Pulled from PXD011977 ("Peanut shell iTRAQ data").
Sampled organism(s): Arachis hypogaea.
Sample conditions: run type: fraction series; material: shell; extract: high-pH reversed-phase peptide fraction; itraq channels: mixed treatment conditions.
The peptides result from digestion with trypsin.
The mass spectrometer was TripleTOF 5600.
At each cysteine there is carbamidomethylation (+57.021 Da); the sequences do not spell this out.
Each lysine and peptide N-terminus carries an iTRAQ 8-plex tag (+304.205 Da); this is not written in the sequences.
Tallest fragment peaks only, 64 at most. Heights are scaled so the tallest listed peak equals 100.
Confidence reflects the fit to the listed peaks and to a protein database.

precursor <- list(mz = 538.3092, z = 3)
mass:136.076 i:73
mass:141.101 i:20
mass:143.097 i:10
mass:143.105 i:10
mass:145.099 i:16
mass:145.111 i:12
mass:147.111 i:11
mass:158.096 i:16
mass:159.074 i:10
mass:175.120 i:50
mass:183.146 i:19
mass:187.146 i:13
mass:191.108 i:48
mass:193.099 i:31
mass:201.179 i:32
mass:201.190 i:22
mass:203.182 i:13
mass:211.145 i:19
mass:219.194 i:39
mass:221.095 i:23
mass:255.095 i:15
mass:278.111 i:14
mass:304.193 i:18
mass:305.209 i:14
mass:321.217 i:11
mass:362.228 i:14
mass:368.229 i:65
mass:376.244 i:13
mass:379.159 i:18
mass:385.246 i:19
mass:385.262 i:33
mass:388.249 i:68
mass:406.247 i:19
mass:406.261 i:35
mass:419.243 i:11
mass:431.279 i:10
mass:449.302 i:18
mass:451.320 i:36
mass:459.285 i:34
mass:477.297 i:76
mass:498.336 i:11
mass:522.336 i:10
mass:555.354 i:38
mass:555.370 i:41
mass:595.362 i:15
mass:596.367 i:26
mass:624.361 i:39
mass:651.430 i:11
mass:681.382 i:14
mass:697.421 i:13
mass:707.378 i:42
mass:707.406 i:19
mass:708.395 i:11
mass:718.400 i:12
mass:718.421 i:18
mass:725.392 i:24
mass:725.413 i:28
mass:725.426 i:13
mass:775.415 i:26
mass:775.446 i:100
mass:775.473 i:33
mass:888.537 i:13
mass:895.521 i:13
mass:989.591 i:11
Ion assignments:
  775.446 y7
  477.297 b2
  136.076 imm(Y)
  368.229 y3-NH3
  175.120 y1
  624.361 b3
  555.354 y5
  406.261 b1
  459.285 b2-H2O
  385.262 y3
  725.413 b4
  596.367 a3
  707.406 b4-H2O
  211.145 int(LP)
  449.302 a2
  718.421 y6
  278.111 int(GYG)
  895.521 b6
  697.421 a4
  888.537 y8
  989.591 y9
  498.336 y4
Proposed sequence: TAFTIGYGLPLR
Certainty: high
Chemical formula: C69[13C]7H121N18[15N]O19; Theoretical neutral mass: 1611.9291 Da; Error: -14.5 ppm; Cleavages seen: 10 of 11; Residues the ladder does not order: P10-L11